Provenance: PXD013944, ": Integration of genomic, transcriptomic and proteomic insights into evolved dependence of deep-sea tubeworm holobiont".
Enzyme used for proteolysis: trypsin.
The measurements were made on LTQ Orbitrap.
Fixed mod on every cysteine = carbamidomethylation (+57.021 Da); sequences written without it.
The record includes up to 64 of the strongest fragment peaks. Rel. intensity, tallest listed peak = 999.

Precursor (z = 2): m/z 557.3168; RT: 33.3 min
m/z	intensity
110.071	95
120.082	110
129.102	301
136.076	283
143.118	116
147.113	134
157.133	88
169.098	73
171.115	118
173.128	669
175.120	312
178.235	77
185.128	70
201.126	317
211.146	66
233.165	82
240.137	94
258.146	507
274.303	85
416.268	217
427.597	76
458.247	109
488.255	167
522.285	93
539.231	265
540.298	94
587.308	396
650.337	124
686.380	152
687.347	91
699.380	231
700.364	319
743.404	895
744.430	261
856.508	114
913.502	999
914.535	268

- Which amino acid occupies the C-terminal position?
  R, arginine.

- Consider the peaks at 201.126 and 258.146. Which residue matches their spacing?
  With a residue mass of 57.021, glycine (G) matches the gap of 57.020.

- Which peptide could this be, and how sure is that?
  TVGIGVVSPER
Confidence in the match: 0.99
Other contenders: n/a

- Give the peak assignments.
  143.118 is internal-GI-CO, 171.115 is internal-GI, 173.128 is a2, 175.120 is y1, 201.126 is b2, 240.137 is b3-H2O, 258.146 is b3, 488.255 is y4, 587.308 is y5, 686.380 is y6, 743.404 is y7, 913.502 is y9

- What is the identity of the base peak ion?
  At m/z 913.502: y9, corresponding to the last 9 residues (GIGVVSPER), charge 1+.

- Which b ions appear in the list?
  b2 and b3.

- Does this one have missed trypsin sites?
  The peptide contains none.